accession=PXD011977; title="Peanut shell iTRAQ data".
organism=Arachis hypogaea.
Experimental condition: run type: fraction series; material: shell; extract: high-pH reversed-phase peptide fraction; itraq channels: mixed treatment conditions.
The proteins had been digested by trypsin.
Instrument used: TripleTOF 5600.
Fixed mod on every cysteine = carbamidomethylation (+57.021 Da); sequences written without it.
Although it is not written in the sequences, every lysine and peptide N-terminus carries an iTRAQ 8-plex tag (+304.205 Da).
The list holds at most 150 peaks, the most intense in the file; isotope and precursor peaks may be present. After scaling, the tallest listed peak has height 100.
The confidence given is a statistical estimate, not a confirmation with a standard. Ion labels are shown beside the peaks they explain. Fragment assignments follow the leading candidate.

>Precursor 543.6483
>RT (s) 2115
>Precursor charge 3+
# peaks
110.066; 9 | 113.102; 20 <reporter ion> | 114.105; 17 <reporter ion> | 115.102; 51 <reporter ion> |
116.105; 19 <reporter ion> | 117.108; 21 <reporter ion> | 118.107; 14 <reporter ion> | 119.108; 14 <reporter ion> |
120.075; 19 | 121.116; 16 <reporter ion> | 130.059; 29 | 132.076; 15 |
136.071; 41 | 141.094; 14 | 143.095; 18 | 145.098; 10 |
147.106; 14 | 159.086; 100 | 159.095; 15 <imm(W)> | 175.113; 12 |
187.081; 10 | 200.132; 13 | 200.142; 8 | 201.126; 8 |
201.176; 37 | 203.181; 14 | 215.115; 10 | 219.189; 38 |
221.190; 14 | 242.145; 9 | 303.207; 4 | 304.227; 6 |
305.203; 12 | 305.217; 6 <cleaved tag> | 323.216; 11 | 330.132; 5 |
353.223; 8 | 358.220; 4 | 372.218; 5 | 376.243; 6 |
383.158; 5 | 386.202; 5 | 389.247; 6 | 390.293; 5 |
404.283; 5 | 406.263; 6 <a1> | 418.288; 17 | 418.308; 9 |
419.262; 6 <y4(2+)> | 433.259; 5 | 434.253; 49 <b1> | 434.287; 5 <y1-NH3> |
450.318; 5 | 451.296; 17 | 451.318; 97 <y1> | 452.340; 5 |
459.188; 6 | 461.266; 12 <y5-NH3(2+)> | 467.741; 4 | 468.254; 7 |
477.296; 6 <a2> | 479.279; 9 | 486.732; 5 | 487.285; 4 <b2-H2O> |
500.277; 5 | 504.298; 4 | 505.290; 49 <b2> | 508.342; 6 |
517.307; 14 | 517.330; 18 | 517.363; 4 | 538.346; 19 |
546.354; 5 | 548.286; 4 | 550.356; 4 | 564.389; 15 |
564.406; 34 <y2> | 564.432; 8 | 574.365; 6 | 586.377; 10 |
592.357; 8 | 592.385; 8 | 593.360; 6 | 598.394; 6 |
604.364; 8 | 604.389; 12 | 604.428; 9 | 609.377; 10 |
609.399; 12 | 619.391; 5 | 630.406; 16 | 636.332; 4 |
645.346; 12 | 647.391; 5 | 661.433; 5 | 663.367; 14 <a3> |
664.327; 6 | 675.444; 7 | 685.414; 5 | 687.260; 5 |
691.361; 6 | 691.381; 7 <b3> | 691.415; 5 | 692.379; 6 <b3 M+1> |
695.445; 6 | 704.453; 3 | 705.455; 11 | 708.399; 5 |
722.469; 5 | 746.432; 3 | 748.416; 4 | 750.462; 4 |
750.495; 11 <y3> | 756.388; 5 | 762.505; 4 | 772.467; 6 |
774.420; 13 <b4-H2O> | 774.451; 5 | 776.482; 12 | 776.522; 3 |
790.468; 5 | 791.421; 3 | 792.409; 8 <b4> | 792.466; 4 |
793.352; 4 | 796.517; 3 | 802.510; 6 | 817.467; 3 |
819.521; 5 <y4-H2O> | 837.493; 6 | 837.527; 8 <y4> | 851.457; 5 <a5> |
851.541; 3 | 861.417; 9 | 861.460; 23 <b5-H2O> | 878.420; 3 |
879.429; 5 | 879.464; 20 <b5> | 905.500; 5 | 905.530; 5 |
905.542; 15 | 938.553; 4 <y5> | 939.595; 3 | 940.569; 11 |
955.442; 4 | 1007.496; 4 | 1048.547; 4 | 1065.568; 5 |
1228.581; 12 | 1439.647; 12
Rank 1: EAWTSWLK
Assignment confidence: 99%
Precursor error: +2.9 ppm
Bonds covered: 7 of 7
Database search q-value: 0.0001
Residues whose order the peaks leave open: none